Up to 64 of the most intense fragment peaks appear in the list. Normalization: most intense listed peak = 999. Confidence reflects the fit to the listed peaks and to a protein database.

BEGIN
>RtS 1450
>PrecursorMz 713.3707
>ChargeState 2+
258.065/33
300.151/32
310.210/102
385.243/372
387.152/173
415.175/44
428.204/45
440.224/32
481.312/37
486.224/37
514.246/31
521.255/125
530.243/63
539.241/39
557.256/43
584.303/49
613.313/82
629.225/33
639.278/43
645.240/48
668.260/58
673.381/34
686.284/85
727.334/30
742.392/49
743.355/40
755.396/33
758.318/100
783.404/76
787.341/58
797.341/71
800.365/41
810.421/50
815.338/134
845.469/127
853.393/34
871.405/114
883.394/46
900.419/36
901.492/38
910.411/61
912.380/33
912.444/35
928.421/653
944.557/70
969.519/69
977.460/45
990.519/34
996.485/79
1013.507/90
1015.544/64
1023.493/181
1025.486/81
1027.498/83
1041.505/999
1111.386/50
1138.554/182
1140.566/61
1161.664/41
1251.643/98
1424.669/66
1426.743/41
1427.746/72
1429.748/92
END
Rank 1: LLQEEEEGLPLVG (0.99)
Theoretical neutral mass: 1424.7399 Da | Bond coverage: 6 of 12 | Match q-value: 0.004 | Specificity: one end was not made by the enzyme
Peaks accounted for:
1041.505 → b9
928.421 → b8
385.243 → y4
1138.554 → b10
1023.493 → b9-H2O
387.152 → int QEE
871.405 → b7
310.210 → int PLV
1251.643 → b11
1013.507 → a9
613.313 → b5
910.411 → b8-H2O
853.393 → b7-H2O

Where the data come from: The sample was digested using trypsin. Instrument = timsTOF Pro.